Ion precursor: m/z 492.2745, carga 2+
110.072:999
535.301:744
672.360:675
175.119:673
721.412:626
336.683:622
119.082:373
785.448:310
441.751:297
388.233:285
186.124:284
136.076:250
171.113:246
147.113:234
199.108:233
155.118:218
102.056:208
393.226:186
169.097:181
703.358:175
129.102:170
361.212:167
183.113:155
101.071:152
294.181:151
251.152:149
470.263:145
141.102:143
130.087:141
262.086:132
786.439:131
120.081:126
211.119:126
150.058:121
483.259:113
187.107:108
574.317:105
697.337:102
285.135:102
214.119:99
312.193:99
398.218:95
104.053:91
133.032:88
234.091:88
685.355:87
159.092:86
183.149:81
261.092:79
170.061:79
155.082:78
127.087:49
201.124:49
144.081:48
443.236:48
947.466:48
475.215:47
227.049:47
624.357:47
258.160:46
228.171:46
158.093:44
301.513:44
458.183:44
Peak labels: 110.072 [imm. H], 120.081 [imm. F], 158.093 [y1-NH3+], 171.113 [a2+], 175.119 [y1+], 199.108 [b2+], 214.119 [int(AAA)], 251.152 [int(LH)], 285.135 [int(HF)], 294.181 [b3-H2O+], 312.193 [b3+], 336.683 [y6++], 388.233 [y4+], 393.226 [y7++], 398.218 [int(LHF)], 441.751 [y8++], 535.301 [y5+], 672.360 [y6+], 785.448 [y7+]
Top hit: TPLHFAAAR 0.99
Modified residues: none; Chemical formula: C45H70N14O11; Precursor error: -0.4 ppm; Matched intensity: 51%; Backbone bonds with an ion: 6 of 8; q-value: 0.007; Source protein: Serine/threonine-protein phosphatase 6 regulatory ankyrin repeat subunit B (ANKRD44, Q5F478); Species: Gallus gallus; Measured neutral mass: 982.534 Da

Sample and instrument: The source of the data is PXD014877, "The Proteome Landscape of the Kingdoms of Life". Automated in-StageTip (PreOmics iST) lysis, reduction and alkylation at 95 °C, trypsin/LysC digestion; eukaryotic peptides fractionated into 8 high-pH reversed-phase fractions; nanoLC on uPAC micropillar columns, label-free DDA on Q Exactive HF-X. Digestion was done with trypsin. Fragmentation was done with HCD.